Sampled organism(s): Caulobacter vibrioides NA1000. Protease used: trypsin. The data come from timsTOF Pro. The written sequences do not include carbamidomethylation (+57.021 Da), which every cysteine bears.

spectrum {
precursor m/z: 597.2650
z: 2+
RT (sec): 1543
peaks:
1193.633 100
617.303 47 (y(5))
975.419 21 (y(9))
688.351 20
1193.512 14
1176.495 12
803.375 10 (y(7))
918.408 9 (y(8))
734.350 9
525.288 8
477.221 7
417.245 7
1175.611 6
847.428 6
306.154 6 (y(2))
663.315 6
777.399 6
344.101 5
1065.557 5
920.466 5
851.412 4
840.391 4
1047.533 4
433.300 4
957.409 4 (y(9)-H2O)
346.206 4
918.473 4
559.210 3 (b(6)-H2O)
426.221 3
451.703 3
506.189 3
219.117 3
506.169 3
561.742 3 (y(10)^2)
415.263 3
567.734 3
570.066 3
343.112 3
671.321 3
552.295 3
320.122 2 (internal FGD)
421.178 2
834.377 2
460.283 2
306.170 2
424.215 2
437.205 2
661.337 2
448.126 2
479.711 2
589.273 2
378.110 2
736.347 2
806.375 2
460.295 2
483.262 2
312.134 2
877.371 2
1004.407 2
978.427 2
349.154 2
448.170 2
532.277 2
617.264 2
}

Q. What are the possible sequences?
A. AFGDGEPVDMR - 0.99